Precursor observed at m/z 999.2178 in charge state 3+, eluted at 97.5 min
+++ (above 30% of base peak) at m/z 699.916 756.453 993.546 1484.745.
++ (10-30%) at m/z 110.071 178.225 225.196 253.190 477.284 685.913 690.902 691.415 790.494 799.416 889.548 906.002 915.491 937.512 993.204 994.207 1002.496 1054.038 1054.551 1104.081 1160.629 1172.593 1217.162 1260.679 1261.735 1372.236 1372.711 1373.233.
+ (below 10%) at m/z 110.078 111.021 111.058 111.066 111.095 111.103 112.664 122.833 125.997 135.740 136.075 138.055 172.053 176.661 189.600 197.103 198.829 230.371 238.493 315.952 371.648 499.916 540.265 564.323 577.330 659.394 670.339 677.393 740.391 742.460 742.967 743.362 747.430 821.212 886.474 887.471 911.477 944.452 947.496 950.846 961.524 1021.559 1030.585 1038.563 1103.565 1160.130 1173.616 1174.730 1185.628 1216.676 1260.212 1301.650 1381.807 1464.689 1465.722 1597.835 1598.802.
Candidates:
  [Delta:H(2)C(2)]-LLSHSLLVTLASHLPSDFTPAVHASLDK - 70%
Observed mass: 2994.632 Da
Explained peaks: 1484.745 y14, 756.453 b14 2+, 699.916 b13 2+, 993.546 p-NH3 3+, 690.902 b13-H2O 2+, 1160.629 y22 2+ 13C, 225.196 a2, 937.512 y9, 889.548 b8, 110.071 imm(H), 1261.735 b12, 253.190 b2, 799.416 y15 2+, 993.204 p-H2O 3+, 477.284 b4, 1372.236 y26 2+, 906.002 b17 2+, 1054.038 y20 2+, 790.494 b7, 1185.628 y11, 1160.130 y22 2+, 1103.565 y21 2+, 1216.676 y23 2+, 1038.563 y10, 564.323 b5, 1597.835 y15, 1174.730 b11, 911.477 y17 2+, 670.339 y6, 659.394 b6-H2O, 677.393 b6

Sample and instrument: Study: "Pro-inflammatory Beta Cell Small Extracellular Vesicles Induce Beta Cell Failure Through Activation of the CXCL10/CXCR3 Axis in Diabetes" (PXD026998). The specimen is from Mus musculus. Recorded for this sample: strain: MIN6; material: small extracellular vesicles from beta cells. Proteins were proteolysed with trypsin. Instrument: Orbitrap Fusion Lumos, HCD.